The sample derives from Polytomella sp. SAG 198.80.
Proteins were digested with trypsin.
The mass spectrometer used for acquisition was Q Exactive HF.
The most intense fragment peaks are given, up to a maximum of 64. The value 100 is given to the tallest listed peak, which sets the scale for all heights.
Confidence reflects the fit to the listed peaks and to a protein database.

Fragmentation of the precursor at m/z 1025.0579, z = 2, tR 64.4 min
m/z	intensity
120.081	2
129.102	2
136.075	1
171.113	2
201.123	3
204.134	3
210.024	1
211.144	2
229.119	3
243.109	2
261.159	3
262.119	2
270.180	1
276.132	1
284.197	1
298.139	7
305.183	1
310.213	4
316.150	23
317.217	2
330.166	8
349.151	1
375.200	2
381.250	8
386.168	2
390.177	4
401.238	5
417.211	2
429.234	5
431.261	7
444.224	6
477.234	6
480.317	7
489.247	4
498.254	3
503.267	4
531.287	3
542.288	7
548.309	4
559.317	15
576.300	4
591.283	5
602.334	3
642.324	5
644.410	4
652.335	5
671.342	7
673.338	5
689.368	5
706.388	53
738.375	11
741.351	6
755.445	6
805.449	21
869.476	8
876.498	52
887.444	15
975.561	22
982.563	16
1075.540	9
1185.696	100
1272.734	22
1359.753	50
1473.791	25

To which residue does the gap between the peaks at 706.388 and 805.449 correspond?
The gap is 99.061, which matches valine (V), residue mass 99.068.

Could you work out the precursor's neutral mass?
The calculation (m/z − 1.00728) × 2 returns 2048.101 Da.

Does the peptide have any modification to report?
No.

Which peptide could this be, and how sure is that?
VTDLFNSSPIVAVFQNIGK, probability 0.99

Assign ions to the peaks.
y2 = 204.134 | y3 = 317.217 | y4 = 431.261 | y5 = 559.317 | y6 = 706.388 | y7 = 805.449 | y8 = 876.498 | y9 = 975.561 | y11 = 1185.696 | y12 = 1272.734 | y13 = 1359.753 | y14 = 1473.791 | b2 = 201.123 | b3 = 316.150 | b4 = 429.234 | b5 = 576.300 | y1-H2O = 129.102 | y5-NH3 = 542.288 | y6-NH3 = 689.368 | b3-H2O = 298.139 | a4 = 401.238 | a5 = 548.309 | int. VA = 171.113 | int. PI = 211.144 | int. DL = 229.119 | int. QN = 243.109 | int. LF = 261.159 | int. FN = 262.119 | int. VAV = 270.180 | int. FQ = 276.132 | int. IVA = 284.197 | int. PIV = 310.213 | int. TDL = 330.166 | int. FNS = 349.151 | int. LFN = 375.200 | int. PIVA = 381.250 | int. NSSP = 386.168 | int. FQN = 390.177 | int. TDLF = 477.234 | int. PIVAV = 480.317 | int. VFQN = 489.247 | immonium F = 120.081